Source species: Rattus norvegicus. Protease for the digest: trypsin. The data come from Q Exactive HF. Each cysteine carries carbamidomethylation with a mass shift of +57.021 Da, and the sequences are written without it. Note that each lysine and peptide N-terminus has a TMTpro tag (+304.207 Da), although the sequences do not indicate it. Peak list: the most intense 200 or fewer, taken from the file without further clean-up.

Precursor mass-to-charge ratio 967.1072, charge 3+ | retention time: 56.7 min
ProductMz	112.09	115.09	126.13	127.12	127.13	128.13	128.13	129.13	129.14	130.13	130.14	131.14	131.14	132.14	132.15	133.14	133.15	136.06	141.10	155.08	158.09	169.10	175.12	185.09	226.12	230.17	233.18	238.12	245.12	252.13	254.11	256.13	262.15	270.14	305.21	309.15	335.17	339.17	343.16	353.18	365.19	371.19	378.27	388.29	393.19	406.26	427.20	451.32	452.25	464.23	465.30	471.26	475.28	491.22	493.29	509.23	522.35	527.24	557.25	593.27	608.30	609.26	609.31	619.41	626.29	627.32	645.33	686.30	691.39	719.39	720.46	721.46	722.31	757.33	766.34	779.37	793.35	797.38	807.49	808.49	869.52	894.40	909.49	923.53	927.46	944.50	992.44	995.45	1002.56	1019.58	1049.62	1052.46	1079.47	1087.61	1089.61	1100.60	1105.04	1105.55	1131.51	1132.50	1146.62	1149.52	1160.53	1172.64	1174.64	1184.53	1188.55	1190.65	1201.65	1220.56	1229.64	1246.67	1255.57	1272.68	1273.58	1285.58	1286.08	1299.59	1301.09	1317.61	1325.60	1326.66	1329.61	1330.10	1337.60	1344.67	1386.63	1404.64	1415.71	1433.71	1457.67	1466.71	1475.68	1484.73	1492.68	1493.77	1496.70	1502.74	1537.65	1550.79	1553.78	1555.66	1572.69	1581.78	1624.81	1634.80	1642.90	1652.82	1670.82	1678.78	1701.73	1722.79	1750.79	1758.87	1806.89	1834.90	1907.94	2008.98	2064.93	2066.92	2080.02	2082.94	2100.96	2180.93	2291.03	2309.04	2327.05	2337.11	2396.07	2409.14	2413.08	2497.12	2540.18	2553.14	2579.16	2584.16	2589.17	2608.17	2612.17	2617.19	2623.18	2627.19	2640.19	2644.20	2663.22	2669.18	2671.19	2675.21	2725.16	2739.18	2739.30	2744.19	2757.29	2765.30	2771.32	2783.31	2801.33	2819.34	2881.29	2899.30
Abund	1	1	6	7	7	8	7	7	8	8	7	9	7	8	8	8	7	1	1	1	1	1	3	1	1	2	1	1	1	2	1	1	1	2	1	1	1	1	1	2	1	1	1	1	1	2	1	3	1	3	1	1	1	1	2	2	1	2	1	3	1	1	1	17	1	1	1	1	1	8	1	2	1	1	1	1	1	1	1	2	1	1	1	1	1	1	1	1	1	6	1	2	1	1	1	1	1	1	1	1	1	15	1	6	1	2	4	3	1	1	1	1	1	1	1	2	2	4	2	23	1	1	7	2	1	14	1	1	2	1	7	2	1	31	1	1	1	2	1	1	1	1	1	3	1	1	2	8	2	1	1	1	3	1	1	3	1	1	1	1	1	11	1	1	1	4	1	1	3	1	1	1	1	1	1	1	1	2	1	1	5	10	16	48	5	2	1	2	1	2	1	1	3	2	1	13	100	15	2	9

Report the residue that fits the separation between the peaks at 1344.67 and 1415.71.
They sit 71.04 apart, and that matches alanine (A) (residue mass 71.04).

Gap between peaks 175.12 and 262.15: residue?
The interval measures 87.03 and matches serine (S), residue mass 87.03.

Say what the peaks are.
y1 +R = 175.12, y2 +S = 262.15, y3 +M = 393.19, y4 +A = 464.23, y5 +E = 593.27, y6 +E = 722.31, y7 +A = 793.35, y8 +T = 894.40, y9 +T = 995.45, y10 +G = 1052.46, y11 +P = 1149.52, y12 +A = 1220.56, y13 +P = 1317.61, y20 = 2180.93, b1 +T = 406.26, b2 +S = 493.29, b4 +PE = 719.39, b6 +PQ = 944.50, b7 +R = 1100.60, b8 +E = 1229.64, b9 +D = 1344.67, b10 +A = 1415.71, b13 +S(+79.97)PA = 1750.79, y1-NH3 = 158.09, y2-NH3 = 245.12, y11-H2O = 1131.51, y11-NH3 = 1132.50, y13-H2O = 1299.59, y14-H3PO4 = 1386.63, y15-H3PO4 = 1457.67, y16-H3PO4 = 1572.69, y17-H3PO4 = 1701.73, y20-H3PO4 = 2082.94, y22-H3PO4 = 2309.04, y23-H3PO4 = 2396.07, b2-H2O = 475.28, b6-NH3 = 927.46, b9-H2O = 1326.66, b11-H3PO4 = 1484.73, b12-H3PO4 = 1581.78, b13-H3PO4 = 1652.82, b15-H3PO4 = 1806.89, b16-H3PO4 = 1907.94, b17-H3PO4 = 2008.98, b18-H3PO4 = 2080.02, b19-H3PO4++ = 1105.04, b21-H3PO4 = 2409.14, b22-H3PO4 = 2540.18, a1 = 378.27, a2 = 465.30, a4 = 691.39, a8 = 1201.65, a13 = 1722.79, precursor = 2899.30, int. APG = 226.12, int. PGT-H2O = 238.12, int. PGT = 256.13, int. PGTTAE = 557.25, int. PQRED = 626.29, R-NH3 immonium = 112.09, whole tag = 305.21, reporter ion = 126.13, reporter ion = 127.12, reporter ion = 127.13, reporter ion = 128.13, reporter ion = 128.13, reporter ion = 129.13, reporter ion = 129.14, reporter ion = 130.13, reporter ion = 130.14, reporter ion = 131.14, reporter ion = 131.14, reporter ion = 132.14, reporter ion = 132.15, reporter ion = 133.14, reporter ion = 133.15

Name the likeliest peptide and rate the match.
TSPEPQREDAS(+79.97)PAPGTTAEEAMSR
Certainty: 99%

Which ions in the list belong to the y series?
y1, y2, y3, y4, y5, y6, y7, y8, y9, y10, y11, y12, y13 and y20.